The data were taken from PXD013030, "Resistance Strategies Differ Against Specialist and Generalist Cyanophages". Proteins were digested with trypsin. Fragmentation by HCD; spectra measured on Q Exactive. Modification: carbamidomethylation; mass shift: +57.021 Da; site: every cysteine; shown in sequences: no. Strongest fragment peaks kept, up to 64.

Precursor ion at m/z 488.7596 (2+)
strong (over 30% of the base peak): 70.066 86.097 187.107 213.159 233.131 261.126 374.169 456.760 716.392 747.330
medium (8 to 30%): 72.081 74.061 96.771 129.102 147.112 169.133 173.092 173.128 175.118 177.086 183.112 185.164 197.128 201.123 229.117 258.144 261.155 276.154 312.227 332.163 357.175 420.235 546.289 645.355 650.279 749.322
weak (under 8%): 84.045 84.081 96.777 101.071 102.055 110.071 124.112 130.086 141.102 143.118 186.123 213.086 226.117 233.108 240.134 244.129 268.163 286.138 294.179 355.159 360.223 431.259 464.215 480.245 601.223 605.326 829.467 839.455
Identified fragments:
y1 +K: 147.112
y2 +N: 261.155
y3 +V: 360.223
y4 +A: 431.259
y5 +D: 546.289
y6 +V: 645.355
y7 +A: 716.392
y8 +L: 829.467
b2 +M(ox)L: 261.126
b3 +A: 332.163
y1-H2O: 129.102
y1-NH3: 130.086
y2-NH3: 244.129
b2-CH4SO: 197.128
b3-CH4SO: 268.163
a2: 233.131
precursor-CH4SO(2+): 456.760
precursor-NH3(2+): 480.245
int(AVD): 286.138
int(AVDA): 357.175
Imm-V: 72.081
Imm-K-NH3: 84.081
Imm-L/I: 86.097
Sequence: M(ox)LAVDAVNK
Match confidence: high
Modifications: oxidation on M1
Elemental formula: C41H73N11O14S
Calculated monoisotopic mass: 975.5059 Da
Mass error: -1.3 ppm
Intensity explained: 44%
Bonds covered: 8 of 8
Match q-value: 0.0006